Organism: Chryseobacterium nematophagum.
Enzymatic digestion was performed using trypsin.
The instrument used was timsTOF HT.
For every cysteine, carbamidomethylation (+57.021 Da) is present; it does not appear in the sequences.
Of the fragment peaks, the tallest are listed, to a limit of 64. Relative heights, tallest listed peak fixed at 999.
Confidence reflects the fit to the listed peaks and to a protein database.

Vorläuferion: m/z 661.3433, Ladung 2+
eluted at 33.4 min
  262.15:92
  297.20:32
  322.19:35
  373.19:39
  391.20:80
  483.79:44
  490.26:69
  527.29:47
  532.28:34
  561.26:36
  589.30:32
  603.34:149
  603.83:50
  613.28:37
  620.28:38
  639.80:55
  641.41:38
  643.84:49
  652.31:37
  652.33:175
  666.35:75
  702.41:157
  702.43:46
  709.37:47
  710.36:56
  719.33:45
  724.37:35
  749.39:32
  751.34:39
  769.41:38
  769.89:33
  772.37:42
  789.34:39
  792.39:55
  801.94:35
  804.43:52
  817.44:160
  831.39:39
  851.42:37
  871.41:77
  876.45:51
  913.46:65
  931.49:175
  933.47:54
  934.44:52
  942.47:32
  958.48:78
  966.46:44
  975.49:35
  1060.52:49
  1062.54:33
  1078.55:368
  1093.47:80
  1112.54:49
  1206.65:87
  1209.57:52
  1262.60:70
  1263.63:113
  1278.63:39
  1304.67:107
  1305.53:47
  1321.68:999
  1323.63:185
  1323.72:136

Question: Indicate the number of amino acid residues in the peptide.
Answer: Length: 11 residues.

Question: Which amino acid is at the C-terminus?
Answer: R (arginine).

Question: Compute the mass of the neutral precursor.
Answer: It comes to 1320.672 Da, via (m/z − 1.00728) × 2.

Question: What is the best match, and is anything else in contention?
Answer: DKFNDVILN(+0.98)SR
Probability: 98%

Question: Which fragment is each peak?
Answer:
1321.68  p
1078.55  y9
652.33  p-H2O^2
931.49  y8
817.44  y7
702.41  y6
603.34  y5
262.15  y2
1206.65  y10
391.20  b3
490.26  y4
913.46  y8-H2O
603.83  y10^2
1060.52  b9
719.33  b6
373.19  b3-H2O
620.28  b5

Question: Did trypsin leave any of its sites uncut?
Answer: 1 (after K2).